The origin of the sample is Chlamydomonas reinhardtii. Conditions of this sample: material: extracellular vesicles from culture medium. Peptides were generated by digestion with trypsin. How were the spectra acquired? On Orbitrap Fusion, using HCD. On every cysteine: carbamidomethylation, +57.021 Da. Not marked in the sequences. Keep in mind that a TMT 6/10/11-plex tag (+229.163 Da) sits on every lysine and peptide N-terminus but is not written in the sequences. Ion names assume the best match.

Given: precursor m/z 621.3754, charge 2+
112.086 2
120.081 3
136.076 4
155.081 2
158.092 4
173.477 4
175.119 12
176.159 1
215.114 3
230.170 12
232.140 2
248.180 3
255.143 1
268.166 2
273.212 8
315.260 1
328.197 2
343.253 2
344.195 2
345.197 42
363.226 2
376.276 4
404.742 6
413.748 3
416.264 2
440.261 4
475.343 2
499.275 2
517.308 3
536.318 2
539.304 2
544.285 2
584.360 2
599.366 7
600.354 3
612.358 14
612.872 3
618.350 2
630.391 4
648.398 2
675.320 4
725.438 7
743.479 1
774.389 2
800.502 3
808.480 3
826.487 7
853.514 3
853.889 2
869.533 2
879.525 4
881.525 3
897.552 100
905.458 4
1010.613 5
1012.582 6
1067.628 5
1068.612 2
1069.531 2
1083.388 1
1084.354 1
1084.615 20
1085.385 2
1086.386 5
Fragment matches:
175.119: y1
232.140: y2
416.264: y4
517.308: y5
630.391: y6
743.479: y7
800.502: y8
897.552: y9
345.197: b1
499.275: b3
612.358: b4
725.438: b5
826.487: b6
1010.613: b8
1067.628: b9
158.092: y1-NH3
215.114: y2-NH3
328.197: y3-NH3
808.480: b6-H2O
879.525: b7-H2O
584.360: a4
612.872: p-NH3²⁺
155.081: PG internal
268.166: PGL internal
112.086: imm R-NH3
230.170: cleaved tag
Leading candidate: DPGLLTALGR, 0.99
Formula: C52[13C]4H97N14[15N]O16
Theoretical neutral mass: 1240.7342 Da
Error: +1.6 ppm
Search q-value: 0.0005
Protein: Uncharacterized protein (CHLRE_19g751197v5, A0A2K3CNG0)
Location: 323-332
Species: Chlamydomonas reinhardtii